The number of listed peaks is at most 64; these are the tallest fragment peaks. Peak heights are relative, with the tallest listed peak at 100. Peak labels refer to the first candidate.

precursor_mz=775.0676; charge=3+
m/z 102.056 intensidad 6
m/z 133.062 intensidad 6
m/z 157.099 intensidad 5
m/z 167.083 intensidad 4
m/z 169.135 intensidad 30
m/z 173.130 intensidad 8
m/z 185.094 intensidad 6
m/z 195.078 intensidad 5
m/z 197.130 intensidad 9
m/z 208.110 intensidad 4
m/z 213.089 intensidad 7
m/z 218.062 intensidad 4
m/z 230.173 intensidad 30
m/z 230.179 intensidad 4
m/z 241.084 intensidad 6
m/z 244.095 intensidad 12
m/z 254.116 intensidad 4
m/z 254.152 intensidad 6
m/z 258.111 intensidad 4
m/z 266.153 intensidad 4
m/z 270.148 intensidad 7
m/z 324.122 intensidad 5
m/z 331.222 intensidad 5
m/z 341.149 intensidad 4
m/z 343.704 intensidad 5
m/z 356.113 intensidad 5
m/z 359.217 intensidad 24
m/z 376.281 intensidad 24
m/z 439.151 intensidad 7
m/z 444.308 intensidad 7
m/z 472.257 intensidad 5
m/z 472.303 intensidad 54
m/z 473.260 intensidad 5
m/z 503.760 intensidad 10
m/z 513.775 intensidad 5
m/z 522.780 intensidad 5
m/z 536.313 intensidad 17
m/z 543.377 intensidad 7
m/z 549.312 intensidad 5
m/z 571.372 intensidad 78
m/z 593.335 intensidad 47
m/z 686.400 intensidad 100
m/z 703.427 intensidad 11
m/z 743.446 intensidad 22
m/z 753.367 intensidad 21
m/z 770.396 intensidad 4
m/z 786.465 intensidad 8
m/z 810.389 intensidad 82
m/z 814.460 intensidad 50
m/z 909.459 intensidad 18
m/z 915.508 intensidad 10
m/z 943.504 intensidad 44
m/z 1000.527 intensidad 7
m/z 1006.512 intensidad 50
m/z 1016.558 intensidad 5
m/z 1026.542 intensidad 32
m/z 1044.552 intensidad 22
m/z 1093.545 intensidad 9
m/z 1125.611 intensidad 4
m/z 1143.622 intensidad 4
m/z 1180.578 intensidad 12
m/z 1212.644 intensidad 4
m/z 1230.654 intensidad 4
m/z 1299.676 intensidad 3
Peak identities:
686.40: b4+
810.39: y5+
571.37: b3+
472.30: b2+
1006.51: y7+
814.46: b5+
593.34: y3+
943.50: b6+
1026.54: b7-H2O+
230.17: intact tag
169.14: int PV-CO
376.28: y1+
359.22: b1+
1044.55: b7+
753.37: y4+
909.46: y6+
536.31: y2+
1180.58: y9+
244.10: int DQ
503.76: y7++
915.51: a6+
197.13: int PV
1093.55: y8+
786.47: a5+
543.38: a3+
444.31: a2+
254.15: int PVG
185.09: int SP
102.06: imm(E)
331.22: a1+
157.10: int VG
1016.56: a7+
1212.64: b9-H2O+
1143.62: b8+
218.06: int GC(cam)
258.11: int QE
1125.61: b8-H2O+
1230.65: b9+
167.08: int SP-H2O
1299.68: b10-H2O+
Shortlist:
#1 (tmt)-ELVDQETVSSPVGC(cam)GC(cam)K(tmt) (prob. 99%)
Mods: a TMT 6/10/11-plex tag on the N-terminus, carbamidomethylation on C14, carbamidomethylation on C16 and a TMT 6/10/11-plex tag on K17
Chemical formula: C91[13C]8H165N23[15N]2O34S2
Species: Desulfitobacterium hafniense

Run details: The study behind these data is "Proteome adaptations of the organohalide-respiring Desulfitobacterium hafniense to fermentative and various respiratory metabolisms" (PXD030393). Organism of origin: Desulfitobacterium hafniense DCB-2. The sample was digested using trypsin. MS2 spectra: HCD, acquired on Orbitrap Fusion Lumos.